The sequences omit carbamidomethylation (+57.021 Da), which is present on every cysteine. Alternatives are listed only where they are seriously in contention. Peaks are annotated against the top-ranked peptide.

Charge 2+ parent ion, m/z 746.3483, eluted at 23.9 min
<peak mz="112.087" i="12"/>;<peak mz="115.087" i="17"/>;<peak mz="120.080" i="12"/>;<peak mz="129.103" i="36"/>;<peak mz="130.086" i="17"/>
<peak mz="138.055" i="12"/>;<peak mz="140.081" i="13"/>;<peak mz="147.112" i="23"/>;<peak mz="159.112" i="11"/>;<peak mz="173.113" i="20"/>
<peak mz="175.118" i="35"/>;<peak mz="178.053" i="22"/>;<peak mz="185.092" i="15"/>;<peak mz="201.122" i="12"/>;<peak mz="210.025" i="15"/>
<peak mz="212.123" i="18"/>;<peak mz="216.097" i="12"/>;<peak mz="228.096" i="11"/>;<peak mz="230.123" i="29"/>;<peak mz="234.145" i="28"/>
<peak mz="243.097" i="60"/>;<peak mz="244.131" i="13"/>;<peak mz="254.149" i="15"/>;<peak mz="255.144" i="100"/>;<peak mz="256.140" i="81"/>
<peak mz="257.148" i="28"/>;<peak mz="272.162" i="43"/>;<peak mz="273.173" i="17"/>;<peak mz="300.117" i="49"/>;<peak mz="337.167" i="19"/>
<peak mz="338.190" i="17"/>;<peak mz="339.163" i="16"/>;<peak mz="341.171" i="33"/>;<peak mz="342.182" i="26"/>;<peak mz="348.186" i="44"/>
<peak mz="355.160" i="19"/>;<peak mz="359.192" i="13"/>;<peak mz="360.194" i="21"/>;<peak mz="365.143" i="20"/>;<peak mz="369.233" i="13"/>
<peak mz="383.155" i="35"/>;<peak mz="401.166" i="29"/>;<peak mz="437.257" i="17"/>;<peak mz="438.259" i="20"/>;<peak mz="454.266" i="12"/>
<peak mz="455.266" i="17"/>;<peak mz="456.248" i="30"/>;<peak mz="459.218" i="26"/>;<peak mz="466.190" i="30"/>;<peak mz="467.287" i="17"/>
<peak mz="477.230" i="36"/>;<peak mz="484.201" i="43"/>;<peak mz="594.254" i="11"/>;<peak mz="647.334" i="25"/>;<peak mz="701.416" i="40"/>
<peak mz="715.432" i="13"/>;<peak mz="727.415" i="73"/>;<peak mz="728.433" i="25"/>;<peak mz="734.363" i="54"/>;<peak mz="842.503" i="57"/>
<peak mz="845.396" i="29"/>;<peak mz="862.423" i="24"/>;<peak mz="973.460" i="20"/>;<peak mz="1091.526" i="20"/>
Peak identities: y1 +K at 147.112, y2 +S at 234.145, y3 +N at 348.186, y4 +E at 477.230, y6 +GI at 647.334, y7 +S at 734.363, y8 +Q at 862.423, y10 +TQ at 1091.526, b2 +[Formyl]-VD at 243.097, b3 +G at 300.117, b4 +T at 401.166, y1-H2O at 129.103, y1-NH3 at 130.086, y4-H2O at 459.218, y8-NH3 at 845.396, y9-NH3 at 973.460, b4-H2O at 383.155, b5-H2O at 484.201
Top candidate: [Formyl]-VDGTTQQSGIENSK (prob. 0.90)
Modified residues: formylation on the N-terminus | Theoretical neutral mass: 1490.6849 Da | Bond coverage: 10 of 13 | Observed mass: 1490.682 Da | Order not fixed by the main ion series: V1-D2, T5-Q6, G9-I10

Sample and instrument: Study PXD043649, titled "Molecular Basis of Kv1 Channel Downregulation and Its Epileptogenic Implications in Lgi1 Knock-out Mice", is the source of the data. Taxon: Mus musculus. Peptides were produced with trypsin as the protease. Measurements were performed with Q Exactive as the instrument.